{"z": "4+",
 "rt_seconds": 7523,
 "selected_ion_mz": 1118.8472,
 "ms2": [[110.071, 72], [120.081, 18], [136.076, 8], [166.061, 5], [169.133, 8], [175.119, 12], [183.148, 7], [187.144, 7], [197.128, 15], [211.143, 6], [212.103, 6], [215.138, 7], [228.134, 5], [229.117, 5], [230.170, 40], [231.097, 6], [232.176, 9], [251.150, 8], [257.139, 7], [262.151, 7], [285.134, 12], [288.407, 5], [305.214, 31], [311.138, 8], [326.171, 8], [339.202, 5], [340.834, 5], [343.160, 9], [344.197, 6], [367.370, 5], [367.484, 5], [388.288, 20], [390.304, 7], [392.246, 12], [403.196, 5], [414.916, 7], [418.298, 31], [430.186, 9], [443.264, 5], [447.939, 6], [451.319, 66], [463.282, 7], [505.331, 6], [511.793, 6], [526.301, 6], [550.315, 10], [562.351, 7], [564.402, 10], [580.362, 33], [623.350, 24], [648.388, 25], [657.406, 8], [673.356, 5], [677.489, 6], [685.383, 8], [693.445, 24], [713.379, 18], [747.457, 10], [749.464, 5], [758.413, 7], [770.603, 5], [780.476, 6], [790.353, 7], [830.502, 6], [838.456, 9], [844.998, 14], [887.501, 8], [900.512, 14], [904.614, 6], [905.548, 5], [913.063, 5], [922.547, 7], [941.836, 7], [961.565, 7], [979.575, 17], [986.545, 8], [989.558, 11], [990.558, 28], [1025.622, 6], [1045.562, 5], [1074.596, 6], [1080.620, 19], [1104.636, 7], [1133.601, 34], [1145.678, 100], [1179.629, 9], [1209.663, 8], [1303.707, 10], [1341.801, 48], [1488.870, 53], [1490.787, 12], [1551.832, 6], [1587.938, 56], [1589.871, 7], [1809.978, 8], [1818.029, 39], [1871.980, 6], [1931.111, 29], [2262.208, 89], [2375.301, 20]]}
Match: (tmtpro)-SASYK(tmtpro)PVFVTEITDDLHFYVQDVETGTQLEK(tmtpro) (confidence 0.99)
Modified residues: a TMTpro tag on the N-terminus, a TMTpro tag on K5 and a TMTpro tag on K31; Calculated mass: 4471.3620 Da; Bonds covered: 20 of 30; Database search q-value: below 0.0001; Source protein: Staphylococcal nuclease domain-containing protein 1 (Snd1, Q78PY7); Protein positions: 679-709; Species: Mus musculus; Stretches of unproven order: P6-V7, T13-D15, H17-V23, T27-Q28
What each peak is:
- H immonium, 110.071
- F immonium, 120.081
- Y immonium, 136.076
- internal PV-CO, 169.133
- internal IT-CO, 187.144
- internal PV, 197.128
- internal IT, 215.138
- internal VQ, 228.134
- internal DL, 229.117
- internal TE, 231.097
- internal LH, 251.150
- internal HF-CO, 257.139
- internal HF, 285.134
- tag ion, 305.214
- internal FY, 311.138
- internal VQD, 343.160
- internal PVF, 344.197
- b1, 392.246
- internal PVFV, 443.264
- y1, 451.319
- b2, 463.282
- b3, 550.315
- y2-H2O, 562.351
- y2, 580.362
- internal PVFVTE, 673.356
- a4, 685.383
- y3, 693.445
- b4, 713.379
- b10(2+), 844.998
- b11-H2O(2+), 900.512
- y5, 922.547
- y6-H2O, 961.565
- y6, 979.575
- y7, 1080.620
- b5, 1145.678
- b16-NH3(2+), 1179.629
- y8, 1209.663
- b7, 1341.801
- b8, 1488.870
- b9, 1587.938
- b11, 1818.029
- y27-NH3(2+), 1871.980
- b12, 1931.111
- b15, 2262.208
- b16, 2375.301

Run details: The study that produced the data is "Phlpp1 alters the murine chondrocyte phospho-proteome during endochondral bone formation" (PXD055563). The sample was taken from Mus musculus. Recorded for this sample: material: chondrocytes; extract: total protein (unenriched); fraction: 05. The enzyme used for digestion was trypsin. Acquisition was done on Orbitrap Fusion Lumos.